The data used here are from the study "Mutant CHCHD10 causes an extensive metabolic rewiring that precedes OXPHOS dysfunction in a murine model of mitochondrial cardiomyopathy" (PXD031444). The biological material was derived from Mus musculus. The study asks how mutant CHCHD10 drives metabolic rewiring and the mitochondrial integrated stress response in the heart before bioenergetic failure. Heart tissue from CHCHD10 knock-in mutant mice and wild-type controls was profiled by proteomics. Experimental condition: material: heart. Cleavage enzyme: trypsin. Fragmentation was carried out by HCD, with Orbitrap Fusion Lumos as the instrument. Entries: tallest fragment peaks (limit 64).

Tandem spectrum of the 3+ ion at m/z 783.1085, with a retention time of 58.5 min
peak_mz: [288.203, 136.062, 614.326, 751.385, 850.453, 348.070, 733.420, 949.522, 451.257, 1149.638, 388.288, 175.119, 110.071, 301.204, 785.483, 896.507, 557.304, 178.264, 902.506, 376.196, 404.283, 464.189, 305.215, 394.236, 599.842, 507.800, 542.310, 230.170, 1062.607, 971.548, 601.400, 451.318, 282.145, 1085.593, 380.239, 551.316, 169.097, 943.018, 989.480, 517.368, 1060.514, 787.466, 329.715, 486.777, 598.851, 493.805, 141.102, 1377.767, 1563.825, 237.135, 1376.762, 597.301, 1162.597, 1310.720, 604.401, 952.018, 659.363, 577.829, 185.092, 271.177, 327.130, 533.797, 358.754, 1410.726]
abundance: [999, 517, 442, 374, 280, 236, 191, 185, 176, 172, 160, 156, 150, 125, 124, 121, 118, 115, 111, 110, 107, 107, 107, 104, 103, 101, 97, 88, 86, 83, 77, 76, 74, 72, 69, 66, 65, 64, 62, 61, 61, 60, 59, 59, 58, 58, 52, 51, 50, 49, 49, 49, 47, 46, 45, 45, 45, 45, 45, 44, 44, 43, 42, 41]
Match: [+42.0106]-AAPAK[+304.2071]GENLSLVVHGPGDIR (confidence 99%)
Chemical formula: C97[13C]7H172N28[15N]2O31
Mass error: +2.4 ppm
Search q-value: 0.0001
Measured neutral mass: 2346.304 Da
Assignments:
mz,ion
288.203,y2
614.326,y6
751.385,y7
850.453,y8
733.420,int(K[+304.2071]GEN)
949.522,y9
1149.638,y11
175.119,y1
110.071,H immonium
785.483,b5
557.304,y5
376.196,y7++
305.215,whole tag
599.842,b9++
1062.607,y10
971.548,b7
601.400,int(PAK[+304.2071])
282.145,b3
1085.593,b8
169.097,int(AP)
787.466,int(PAK[+304.2071]GE)
141.102,int(AP-CO)
1377.767,y13 isotope
237.135,int(VH)
1376.762,y13
597.301,y6-NH3
185.092,b2
271.177,y2-NH3
327.130,int(GPGD)